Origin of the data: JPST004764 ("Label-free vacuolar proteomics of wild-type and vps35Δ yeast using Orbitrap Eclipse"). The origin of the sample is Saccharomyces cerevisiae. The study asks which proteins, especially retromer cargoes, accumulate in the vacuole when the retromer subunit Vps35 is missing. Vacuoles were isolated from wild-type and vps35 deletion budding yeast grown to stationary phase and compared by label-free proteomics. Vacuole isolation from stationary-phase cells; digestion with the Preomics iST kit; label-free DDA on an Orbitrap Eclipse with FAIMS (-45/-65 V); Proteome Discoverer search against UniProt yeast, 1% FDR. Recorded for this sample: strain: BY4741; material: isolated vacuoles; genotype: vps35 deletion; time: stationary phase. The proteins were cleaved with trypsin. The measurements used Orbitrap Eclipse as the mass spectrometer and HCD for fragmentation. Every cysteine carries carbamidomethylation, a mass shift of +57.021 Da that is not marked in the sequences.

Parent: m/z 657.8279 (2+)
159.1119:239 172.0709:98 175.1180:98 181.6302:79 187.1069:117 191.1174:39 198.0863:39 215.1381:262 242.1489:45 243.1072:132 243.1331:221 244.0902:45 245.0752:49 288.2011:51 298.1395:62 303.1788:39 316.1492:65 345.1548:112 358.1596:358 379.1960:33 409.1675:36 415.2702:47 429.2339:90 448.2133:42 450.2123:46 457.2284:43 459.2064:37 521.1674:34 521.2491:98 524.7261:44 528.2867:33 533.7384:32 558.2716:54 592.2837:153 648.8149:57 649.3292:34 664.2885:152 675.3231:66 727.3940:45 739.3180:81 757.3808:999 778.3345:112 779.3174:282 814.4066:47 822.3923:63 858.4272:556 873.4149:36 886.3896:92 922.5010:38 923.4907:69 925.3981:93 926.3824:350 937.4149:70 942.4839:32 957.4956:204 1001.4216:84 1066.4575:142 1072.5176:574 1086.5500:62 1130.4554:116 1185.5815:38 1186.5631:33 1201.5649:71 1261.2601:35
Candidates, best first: {"LEDVTPNEELR": "near certain"}
Modifications: none | Theoretical neutral mass: 1313.6463 Da | Precursor mass error: -3.8 ppm | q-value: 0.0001 | Source protein: E4 ubiquitin-protein ligase UFD2 (UFD2, P54860) | Location: 931-941 | Species: Saccharomyces cerevisiae | Stretches of unproven order: P6-E9
Labelled peaks:
159.1119 239 ?
172.0709 98 ?
175.1180 98 y1
181.6302 79 ?
187.1069 117 ?
191.1174 39 ?
198.0863 39 ?
215.1381 262 a2
242.1489 45 ?
243.1072 132 ?
243.1331 221 b2
244.0902 45 int NE
245.0752 49 int ED
288.2011 51 y2
298.1395 62 int DVT-H2O
303.1788 39 ?
316.1492 65 int DVT
345.1548 112 ?
358.1596 358 b3
379.1960 33 y6++
409.1675 36 ?
415.2702 47 ?
429.2339 90 a4
448.2133 42 ?
450.2123 46 ?
457.2284 43 b4
459.2064 37 ?
521.1674 34 ?
521.2491 98 ?
524.7261 44 ?
528.2867 33 ?
533.7384 32 ?
558.2716 54 b5
592.2837 153 y10-H2O++
648.8149 57 ?
649.3292 34 ?
664.2885 152 ?
675.3231 66 ?
727.3940 45 ?
739.3180 81 ?
757.3808 999 y6
778.3345 112 ?
779.3174 282 ?
814.4066 47 ?
822.3923 63 ?
858.4272 556 y7
873.4149 36 ?
886.3896 92 ?
922.5010 38 ?
923.4907 69 ?
925.3981 93 ?
926.3824 350 ?
937.4149 70 ?
942.4839 32 ?
957.4956 204 y8
1001.4216 84 ?
1066.4575 142 ?
1072.5176 574 y9
1086.5500 62 ?
1130.4554 116 ?
1185.5815 38 ?
1186.5631 33 ?
1201.5649 71 y10
1261.2601 35 ?